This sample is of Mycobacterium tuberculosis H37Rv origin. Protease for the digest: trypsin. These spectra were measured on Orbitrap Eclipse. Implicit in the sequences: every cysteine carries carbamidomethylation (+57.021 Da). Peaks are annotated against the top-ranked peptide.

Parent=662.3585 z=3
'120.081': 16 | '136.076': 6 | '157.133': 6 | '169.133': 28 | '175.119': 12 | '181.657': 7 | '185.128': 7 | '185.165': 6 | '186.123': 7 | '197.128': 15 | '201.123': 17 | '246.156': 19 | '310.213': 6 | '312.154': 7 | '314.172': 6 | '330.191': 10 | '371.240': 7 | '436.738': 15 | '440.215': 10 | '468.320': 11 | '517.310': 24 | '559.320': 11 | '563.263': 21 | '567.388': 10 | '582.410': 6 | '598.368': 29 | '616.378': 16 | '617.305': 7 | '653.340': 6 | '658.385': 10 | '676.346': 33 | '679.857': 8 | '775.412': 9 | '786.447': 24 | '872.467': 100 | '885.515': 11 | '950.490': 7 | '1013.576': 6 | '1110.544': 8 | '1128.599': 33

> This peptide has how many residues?
A total of 19 residues.

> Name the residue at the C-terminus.
Arginine, i.e. R.

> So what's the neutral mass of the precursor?
From (m/z − 1.00728) × 3 we get 1984.054 Da.

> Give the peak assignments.
y8 at 872.467 | y6 at 676.346 | internal VP-CO at 169.133 | y5 at 563.263 | y2 at 246.156 | internal VT at 201.123 | internal VP at 197.128 | y8²⁺ at 436.738 | y1 at 175.119 | b5 at 468.320 | b6 at 567.388 | y7 at 775.412 | b2 at 185.128 | internal PVL at 310.213 | a2 at 157.133

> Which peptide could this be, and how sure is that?
LALAVVTADCVPVLMADAR - high, 99%

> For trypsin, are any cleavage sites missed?
None.

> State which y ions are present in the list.
y1, y2, y5, y6, y7 and y8.